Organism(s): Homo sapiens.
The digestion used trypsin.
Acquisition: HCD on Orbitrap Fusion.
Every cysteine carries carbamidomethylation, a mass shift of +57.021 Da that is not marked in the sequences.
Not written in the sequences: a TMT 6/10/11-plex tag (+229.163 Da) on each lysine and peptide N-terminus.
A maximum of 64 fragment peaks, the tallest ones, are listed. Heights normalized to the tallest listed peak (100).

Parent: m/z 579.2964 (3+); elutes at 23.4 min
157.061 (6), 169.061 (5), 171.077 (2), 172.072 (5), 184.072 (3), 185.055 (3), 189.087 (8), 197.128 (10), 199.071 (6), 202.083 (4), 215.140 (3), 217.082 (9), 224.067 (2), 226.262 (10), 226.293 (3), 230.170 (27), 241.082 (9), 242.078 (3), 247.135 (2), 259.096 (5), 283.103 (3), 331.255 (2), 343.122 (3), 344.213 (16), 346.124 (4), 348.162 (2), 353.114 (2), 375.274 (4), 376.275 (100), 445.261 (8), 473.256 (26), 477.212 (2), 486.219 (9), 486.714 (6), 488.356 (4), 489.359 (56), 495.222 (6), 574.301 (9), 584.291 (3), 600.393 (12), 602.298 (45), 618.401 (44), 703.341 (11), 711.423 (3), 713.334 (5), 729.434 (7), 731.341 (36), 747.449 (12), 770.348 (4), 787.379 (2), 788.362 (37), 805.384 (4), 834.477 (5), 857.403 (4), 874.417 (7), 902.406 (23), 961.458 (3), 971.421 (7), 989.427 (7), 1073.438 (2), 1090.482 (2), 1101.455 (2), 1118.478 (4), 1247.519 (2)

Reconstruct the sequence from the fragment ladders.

Precursor record: m/z 579.2964 | charge 3+ | neutral mass 1734.867 Da.

Series: y; read from: C-terminus; start: water plus a proton (19.018):
y1 376.275: +357.257 = K(+229.16)
y2 489.359: +113.084 = L/I
y3 618.401: +129.042 = E
y4 747.449: +129.048 = E
y5 834.477: +87.028 = S
The last y ion falls 901.40 short of MH+, which corresponds to residues left unassigned

From the N-terminus, the b series, with one proton (1.007) as its origin:
b1 344.213: +343.206 = N with the terminal +229.16
b2 473.256: +129.043 = E
b3 602.298: +129.042 = E
b4 731.341: +129.043 = E
b5 788.362: +57.021 = G
b6 902.406: +114.044 = N
b8 1118.478: +216.072 = a gap that could be D + T, or E + S
b9 1247.519: +129.041 = E
What is left from the last b ion to MH+ less water: 470.35 = a gap that could be K(+229.16) + L/I

The matching peptide is NEEEGNSEEIK; 1734.868 Da is its calculated mass. The steps do not tell L from I, so the letters chosen there are not shown by the ladders.

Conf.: 0.99
Peak assignments: 376.28 -> y1, 489.36 -> y2, 602.30 -> b3, 618.40 -> y3, 788.36 -> b5, 731.34 -> b4, 230.17 -> tag ion, 473.26 -> b2, 902.41 -> b6, 344.21 -> b1, 747.45 -> y4, 600.39 -> y3-18, 703.34 -> a4, 574.30 -> a3, 217.08 -> internal SE, 445.26 -> a2, 189.09 -> internal SE-28, 971.42 -> b7-18, 729.43 -> y4-18, 199.07 -> internal SE-18, 172.07 -> internal GN, 834.48 -> y5, 713.33 -> b4-18, 1118.48 -> b8, 770.35 -> b5-18, 202.08 -> internal NS, 346.12 -> internal SEE, 184.07 -> internal NS-18, 584.29 -> b3-18, 1101.46 -> b8-17, 1247.52 -> b9, 1090.48 -> a8